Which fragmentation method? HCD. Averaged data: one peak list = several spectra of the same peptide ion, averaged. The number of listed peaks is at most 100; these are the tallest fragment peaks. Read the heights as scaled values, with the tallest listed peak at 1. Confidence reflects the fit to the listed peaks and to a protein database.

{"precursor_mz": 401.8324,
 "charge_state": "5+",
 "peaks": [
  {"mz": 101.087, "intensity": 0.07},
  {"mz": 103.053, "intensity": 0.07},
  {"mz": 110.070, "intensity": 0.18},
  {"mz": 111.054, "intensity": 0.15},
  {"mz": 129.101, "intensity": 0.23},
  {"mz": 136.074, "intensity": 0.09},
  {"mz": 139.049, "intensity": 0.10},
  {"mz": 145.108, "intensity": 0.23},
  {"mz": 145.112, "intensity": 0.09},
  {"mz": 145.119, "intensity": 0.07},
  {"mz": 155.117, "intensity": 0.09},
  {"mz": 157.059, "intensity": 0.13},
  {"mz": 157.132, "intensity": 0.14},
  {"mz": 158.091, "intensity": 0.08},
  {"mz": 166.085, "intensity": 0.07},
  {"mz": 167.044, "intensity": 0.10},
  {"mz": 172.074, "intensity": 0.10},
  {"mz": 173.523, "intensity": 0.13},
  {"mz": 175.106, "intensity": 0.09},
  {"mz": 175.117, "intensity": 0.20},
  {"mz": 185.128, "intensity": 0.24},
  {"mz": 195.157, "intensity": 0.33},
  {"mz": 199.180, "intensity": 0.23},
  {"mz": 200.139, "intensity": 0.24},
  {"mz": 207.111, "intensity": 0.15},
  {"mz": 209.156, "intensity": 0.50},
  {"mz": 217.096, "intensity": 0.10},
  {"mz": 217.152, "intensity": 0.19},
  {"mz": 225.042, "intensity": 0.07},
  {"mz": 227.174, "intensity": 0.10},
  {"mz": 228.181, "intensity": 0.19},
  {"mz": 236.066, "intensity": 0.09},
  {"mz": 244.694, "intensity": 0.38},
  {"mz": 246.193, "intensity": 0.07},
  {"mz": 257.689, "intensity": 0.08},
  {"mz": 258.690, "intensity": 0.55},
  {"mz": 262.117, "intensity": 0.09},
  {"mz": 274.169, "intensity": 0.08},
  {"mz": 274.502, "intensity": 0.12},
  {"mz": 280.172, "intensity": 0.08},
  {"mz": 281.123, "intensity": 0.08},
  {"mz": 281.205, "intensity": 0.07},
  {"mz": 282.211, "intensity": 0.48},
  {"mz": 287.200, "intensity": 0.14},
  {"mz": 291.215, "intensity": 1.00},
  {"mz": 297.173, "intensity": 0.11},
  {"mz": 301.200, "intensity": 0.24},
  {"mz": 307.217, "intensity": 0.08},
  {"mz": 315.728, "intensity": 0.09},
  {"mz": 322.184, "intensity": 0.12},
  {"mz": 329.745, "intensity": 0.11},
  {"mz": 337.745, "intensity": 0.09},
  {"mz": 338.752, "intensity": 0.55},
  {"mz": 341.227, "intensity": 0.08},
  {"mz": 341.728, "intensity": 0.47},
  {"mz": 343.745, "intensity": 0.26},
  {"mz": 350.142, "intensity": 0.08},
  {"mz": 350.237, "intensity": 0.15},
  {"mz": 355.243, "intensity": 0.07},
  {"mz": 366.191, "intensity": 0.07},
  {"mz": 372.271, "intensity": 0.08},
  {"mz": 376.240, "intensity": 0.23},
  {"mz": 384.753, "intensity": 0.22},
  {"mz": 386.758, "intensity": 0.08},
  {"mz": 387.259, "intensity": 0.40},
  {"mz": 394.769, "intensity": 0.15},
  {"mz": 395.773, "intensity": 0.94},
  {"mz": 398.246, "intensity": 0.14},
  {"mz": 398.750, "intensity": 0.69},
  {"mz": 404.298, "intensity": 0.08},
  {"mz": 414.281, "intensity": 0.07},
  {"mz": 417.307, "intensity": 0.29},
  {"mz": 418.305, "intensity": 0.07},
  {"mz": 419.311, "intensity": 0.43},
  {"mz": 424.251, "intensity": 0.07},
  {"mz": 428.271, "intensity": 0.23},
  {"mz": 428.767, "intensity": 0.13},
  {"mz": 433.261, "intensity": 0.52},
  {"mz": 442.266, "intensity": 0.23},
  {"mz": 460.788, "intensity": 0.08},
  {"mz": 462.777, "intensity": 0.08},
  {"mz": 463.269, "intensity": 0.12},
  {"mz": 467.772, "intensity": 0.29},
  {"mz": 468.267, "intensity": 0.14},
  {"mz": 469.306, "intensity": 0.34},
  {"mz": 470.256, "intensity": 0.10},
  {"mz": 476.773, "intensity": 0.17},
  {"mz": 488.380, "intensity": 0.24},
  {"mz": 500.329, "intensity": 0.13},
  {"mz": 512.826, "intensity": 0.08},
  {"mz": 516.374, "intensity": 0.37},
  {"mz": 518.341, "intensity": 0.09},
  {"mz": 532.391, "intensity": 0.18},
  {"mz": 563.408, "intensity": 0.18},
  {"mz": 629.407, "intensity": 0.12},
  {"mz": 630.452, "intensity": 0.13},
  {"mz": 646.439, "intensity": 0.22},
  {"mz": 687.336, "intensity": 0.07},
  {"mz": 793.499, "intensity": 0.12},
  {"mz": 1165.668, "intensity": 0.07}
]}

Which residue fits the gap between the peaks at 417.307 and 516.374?
It works out to 99.067, which fits valine (V) (residue mass 99.068).

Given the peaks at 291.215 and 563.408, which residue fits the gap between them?
The distance between the peaks is 272.193, which fits the residue mass of lysine (K) with an iTRAQ 4-plex tag, 272.197.

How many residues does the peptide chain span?
Residue count: 12.

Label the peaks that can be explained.
145.108 -> cleaved tag | 209.156 -> b1^2 | 258.690 -> b2^2 | 282.211 -> y2^2 | 291.215 -> y1 | 307.217 -> b3^2 | 338.752 -> y3^2 | 341.728 -> b4-H3PO4^2 | 387.259 -> y4-NH3^2 | 395.773 -> y4^2 | 398.750 -> b5-H3PO4^2 | 417.307 -> b1 | 418.305 -> b1 M+1 | 442.266 -> b6-H3PO4^2 | 460.788 -> y5-NH3^2 | 469.306 -> y5^2 | 488.380 -> a2 | 500.329 -> internal NIK(itraq4) | 512.826 -> y6^2 | 516.374 -> b2 | 563.408 -> y2

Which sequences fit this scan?
1. (itraq4)-K(itraq4)VPS(ph)NSSFNIK(itraq4)K(itraq4) (high)